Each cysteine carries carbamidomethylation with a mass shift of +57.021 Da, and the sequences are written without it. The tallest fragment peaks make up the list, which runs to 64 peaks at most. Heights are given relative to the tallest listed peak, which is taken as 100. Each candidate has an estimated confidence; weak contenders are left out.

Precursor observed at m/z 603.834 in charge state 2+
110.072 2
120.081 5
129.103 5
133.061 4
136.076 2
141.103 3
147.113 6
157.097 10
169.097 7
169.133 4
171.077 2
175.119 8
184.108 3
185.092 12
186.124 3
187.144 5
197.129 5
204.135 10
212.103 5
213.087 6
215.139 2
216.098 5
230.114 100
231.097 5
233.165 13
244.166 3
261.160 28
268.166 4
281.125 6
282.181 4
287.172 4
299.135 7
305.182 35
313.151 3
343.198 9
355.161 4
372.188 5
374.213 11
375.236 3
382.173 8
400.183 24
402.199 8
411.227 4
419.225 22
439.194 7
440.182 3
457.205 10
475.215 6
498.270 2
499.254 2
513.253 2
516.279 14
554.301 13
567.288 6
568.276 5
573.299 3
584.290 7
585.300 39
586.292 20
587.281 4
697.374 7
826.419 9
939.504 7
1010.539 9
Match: VPALEIANSHR
Assignment confidence: 90%
Mods: none; Formula: C52H87N17O16; Calculated monoisotopic mass: 1205.6517 Da; Intensity explained: 13%; Bonds covered: 8 of 10; Species: Gallus gallus; Measured neutral mass: 1205.653 Da; Peptide ends: one end was not made by the enzyme; Stretches of unproven order: N8-H10
Peak annotations: 110.072 -> Imm-H, 169.133 -> a2, 175.119 -> y1, 197.129 -> b2, 268.166 -> b3, 513.253 -> y4, 554.301 -> y10(2+), 584.290 -> y5, 697.374 -> y6, 826.419 -> y7, 939.504 -> y8, 1010.539 -> y9

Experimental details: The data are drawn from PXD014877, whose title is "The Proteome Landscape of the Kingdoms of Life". Conditions of this sample: organism: Gallus gallus; fraction: high-pH fraction 7. Enzymatic digestion was performed using trypsin. The measurements used Q Exactive as the mass spectrometer and HCD for fragmentation.